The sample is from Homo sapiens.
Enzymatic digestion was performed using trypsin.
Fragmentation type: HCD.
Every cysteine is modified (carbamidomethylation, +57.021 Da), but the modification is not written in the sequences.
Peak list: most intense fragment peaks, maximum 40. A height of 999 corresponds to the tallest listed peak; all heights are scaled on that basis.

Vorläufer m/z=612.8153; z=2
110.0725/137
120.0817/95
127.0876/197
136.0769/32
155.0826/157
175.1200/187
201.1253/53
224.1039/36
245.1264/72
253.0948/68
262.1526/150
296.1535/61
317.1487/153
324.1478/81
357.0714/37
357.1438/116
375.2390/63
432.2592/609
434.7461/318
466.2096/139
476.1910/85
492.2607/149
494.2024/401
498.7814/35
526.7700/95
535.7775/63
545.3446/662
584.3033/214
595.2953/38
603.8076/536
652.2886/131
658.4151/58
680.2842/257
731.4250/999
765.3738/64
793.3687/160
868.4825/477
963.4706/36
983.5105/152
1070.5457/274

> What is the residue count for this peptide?
It contains 11 residues.

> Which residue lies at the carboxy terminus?
Arginine, symbol R.

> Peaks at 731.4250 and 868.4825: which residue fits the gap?
Gap of 137.0575 observed, consistent with residue mass 137.0589 for histidine (H).

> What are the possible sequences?
GPSDHWIGLSR
P(correct): 99%

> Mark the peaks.
175.1200 y(1) +R, 262.1526 y(2) +S, 375.2390 y(3) +L, 432.2592 y(4) +G, 545.3446 y(5) +I, 731.4250 y(6) +W, 868.4825 y(7) +H, 434.7461 y(7)++, 983.5105 y(8) +D, 492.2607 y(8)++, 1070.5457 y(9) +S, 535.7775 y(9)++, 584.3033 y(10)++ +P, 155.0826 b(2) +GP, 357.1438 b(4) +SD, 494.2024 b(5) +H, 680.2842 b(6) +W, 793.3687 b(7) +I, 963.4706 b(9) +GL, 245.1264 y(2)-NH3, 526.7700 y(9)-H2O++, 224.1039 b(3)-H2O, 476.1910 b(5)-H2O, 127.0876 a(2), 466.2096 a(5), 652.2886 a(6), 765.3738 a(7), 603.8076 parent-H2O++, 201.1253 internal LS, 253.0948 internal DH, 296.1535 internal HW-CO, 324.1478 internal HW, 110.0725 imm. H

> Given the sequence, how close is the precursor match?
A theoretical m/z of 612.8096 puts the error at +9.2 ppm.

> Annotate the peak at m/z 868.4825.
Peak m/z 868.4825 -> y(7): the last 7 residues (HWIGLSR), charge 1+.

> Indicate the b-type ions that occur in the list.
b2, b4, b5, b6, b7 and b9.

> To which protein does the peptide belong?
C-type lectin domain family 2 member D (CLEC2D, Q9UHP7), residues 127 to 137.